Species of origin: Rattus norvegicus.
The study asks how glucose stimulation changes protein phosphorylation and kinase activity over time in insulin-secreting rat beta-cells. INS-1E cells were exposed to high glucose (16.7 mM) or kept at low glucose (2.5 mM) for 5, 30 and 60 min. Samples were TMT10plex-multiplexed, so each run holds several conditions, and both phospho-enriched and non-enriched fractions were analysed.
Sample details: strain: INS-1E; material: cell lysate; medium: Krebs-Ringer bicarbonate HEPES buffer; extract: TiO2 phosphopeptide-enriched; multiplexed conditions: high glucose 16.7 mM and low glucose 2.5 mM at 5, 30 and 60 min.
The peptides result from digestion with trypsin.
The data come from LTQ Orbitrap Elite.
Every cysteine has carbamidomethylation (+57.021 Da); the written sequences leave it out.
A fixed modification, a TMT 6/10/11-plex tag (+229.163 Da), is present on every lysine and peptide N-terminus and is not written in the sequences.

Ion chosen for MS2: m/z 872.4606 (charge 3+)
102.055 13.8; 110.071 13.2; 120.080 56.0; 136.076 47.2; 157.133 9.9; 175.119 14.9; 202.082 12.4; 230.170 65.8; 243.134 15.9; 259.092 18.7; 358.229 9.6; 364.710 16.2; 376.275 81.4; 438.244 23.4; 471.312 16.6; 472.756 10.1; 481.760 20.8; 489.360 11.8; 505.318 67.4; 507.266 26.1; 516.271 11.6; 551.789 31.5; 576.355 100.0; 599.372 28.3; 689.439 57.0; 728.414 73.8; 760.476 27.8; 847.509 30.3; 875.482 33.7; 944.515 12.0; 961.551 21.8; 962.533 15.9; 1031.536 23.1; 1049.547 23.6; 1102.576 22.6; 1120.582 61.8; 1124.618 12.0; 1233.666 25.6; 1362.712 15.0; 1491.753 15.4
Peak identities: y1 (376.275); y2 (505.318); y3 (576.355); y4 (689.439); y5 (760.476); y6 (847.509); y7 (961.551); y8 (1124.618); b1 (358.229); b2 (471.312); b3 (599.372); b4 (728.414); b5 (875.482); b7 (1049.547); b8 (1120.582); b9 (1233.666); b10 (1362.712); b11 (1491.753); b7-H2O (1031.536); b8-H2O (1102.576); internal NS (202.082); internal IE (243.134); internal EE (259.092); immonium E (102.055); immonium F (120.080); immonium Y (136.076); tag ion (230.170)
Peptide candidates:
1. QLQEFSSAIEEYNSALAEK [0.99]
Modifications: only the fixed ones
Elemental formula: C110[13C]8H185N25[15N]2O39
Precursor mass error: +2.6 ppm
Intensity explained: 82%
Bond coverage: 17 of 18
Observed mass: 2614.360 Da